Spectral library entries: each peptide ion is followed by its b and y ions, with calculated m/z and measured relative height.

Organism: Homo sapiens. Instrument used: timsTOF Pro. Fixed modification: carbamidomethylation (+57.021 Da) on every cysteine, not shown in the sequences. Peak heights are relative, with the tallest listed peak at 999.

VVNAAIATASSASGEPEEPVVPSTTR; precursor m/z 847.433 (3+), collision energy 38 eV
```text
281.153 | 763 <y5++>
313.187 | 291 <b3>
377.214 | 636 <y3>
384.224 | 209 <b4>
455.261 | 281 <b5>
561.299 | 990 <y5>
606.317 | 908 <y11++>
639.382 | 509 <b7>
660.367 | 191 <y6>
670.838 | 999 <y12++>
699.349 | 481 <y13++>
759.436 | 436 <y7>
811.467 | 581 <b9>
856.489 | 509 <y8>
898.499 | 390 <b10>
985.531 | 200 <y9>
1043.519 | 672 <y21++>
1114.556 | 372 <y23++>
1114.574 | 427 <y10>
1211.627 | 281 <y11>
```

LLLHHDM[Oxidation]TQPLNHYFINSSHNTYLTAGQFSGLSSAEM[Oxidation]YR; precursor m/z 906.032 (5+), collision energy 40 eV
```text
338.182 | 897 <y2>
477.318 | 459 <b4>
485.218 | 999 <y3>
614.260 | 347 <y4>
614.377 | 245 <b5>
685.297 | 714 <y5>
729.404 | 449 <b6>
772.329 | 550 <y6>
783.896 | 693 <b13++>
859.361 | 275 <y7>
972.445 | 428 <y8>
1029.467 | 245 <y9>
1052.525 | 153 <b17++>
1056.489 | 632 <y19++>
1116.499 | 500 <y10>
1168.534 | 224 <y21++>
1315.683 | 122 <b11>
1504.230 | 428 <b25++>
```

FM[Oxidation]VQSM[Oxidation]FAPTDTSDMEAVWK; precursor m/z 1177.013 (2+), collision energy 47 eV
```text
295.111 | 289 <b2>
333.192 | 591 <y2>
394.180 | 485 <b3>
432.261 | 253 <y3>
503.298 | 436 <y4>
522.238 | 408 <b4>
609.270 | 528 <b5>
632.340 | 563 <y5>
756.305 | 380 <b6>
763.381 | 169 <y6>
878.408 | 302 <y7>
903.374 | 387 <b7>
965.440 | 148 <y8>
974.411 | 999 <b8>
1066.487 | 478 <y9>
1071.464 | 232 <b9>
1181.514 | 77 <y10>
1282.562 | 84 <y11>
1287.538 | 218 <b11>
1379.615 | 70 <y12>
1388.586 | 373 <b12>
1450.652 | 331 <y13>
1590.645 | 246 <b14>
1597.720 | 169 <y14>
```

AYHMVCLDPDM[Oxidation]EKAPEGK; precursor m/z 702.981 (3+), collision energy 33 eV
```text
372.167 | 573 <b3>
430.230 | 999 <y4>
438.199 | 606 <b7++>
453.223 | 471 <y8++>
501.267 | 763 <y5>
503.207 | 370 <b4>
510.737 | 685 <y9++>
559.263 | 898 <y10++>
602.276 | 528 <b5>
616.777 | 595 <y11++>
629.362 | 303 <y6>
753.334 | 674 <y13++>
758.404 | 337 <y7>
762.306 | 157 <b6>
802.868 | 438 <y14++>
868.389 | 606 <y15++>
875.390 | 741 <b7>
905.440 | 326 <y8>
952.405 | 314 <b16++>
990.417 | 618 <b8>
1020.467 | 370 <y9>
1087.470 | 528 <b9>
1117.519 | 517 <y10>
1202.497 | 270 <b10>
```

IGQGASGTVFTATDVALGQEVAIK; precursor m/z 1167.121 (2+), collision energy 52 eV
```text
260.197 | 566 <y2>
299.171 | 834 <b3>
331.234 | 474 <y3>
356.193 | 608 <b4>
427.230 | 741 <b5>
430.302 | 844 <y4>
514.262 | 402 <b6>
559.345 | 412 <y5>
571.283 | 505 <b7>
672.331 | 906 <b8>
687.404 | 299 <y6>
744.425 | 989 <y7>
771.400 | 834 <b9>
857.509 | 216 <y8>
918.468 | 515 <b10>
928.546 | 474 <y9>
1019.516 | 587 <b11>
1027.615 | 999 <y10>
1090.553 | 587 <b12>
1142.642 | 412 <y11>
1191.600 | 371 <b13>
1243.689 | 566 <y12>
1306.627 | 505 <b14>
1314.726 | 237 <y13>
1415.774 | 463 <y14>
1476.733 | 113 <b16>
1562.842 | 124 <y15>
1589.817 | 278 <b17>
1661.911 | 258 <y16>
```